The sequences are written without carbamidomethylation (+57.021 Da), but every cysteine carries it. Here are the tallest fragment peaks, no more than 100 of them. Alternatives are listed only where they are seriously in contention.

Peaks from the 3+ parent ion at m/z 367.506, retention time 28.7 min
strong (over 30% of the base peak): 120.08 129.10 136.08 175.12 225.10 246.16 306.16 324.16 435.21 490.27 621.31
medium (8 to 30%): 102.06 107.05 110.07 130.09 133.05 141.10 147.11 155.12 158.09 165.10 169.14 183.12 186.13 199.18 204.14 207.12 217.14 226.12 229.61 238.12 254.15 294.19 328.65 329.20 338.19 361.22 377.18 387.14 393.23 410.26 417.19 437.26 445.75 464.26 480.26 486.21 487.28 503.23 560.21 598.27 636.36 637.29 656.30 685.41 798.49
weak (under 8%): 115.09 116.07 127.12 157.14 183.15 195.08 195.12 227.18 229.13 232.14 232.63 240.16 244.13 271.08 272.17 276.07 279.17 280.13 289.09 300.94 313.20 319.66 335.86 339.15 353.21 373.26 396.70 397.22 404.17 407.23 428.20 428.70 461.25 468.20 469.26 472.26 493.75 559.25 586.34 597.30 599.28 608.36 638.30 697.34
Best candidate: CDKVYEMR - 99%
Mods: only the fixed ones; Molecular formula: C45H73N13O15S2; Matched intensity: 23%; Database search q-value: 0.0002; Source protein: Putative hemin import ATP-binding protein HrtA (RAK27_12800, A0AAW9K4P1); Residues: 208-215; Precursor neutral mass: 1099.496 Da
Marked peaks: 175.12 = y1, 306.16 = y2, 435.21 = y3, 598.27 = y4, 697.34 = y5, 276.07 = b2, 404.17 = b3, 503.23 = b4, 158.09 = y1-NH3, 387.14 = b3-NH3, 486.21 = b4-NH3, 133.05 = a1, 102.06 = E immonium, 136.08 = Y immonium

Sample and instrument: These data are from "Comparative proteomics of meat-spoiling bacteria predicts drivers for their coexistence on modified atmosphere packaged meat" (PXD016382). Conditions of this sample: material: bacterial cells; medium: meat simulation medium; time: exponential growth phase. Peptides were generated by digestion with trypsin. How were the spectra acquired? On Q Exactive HF-X, using HCD.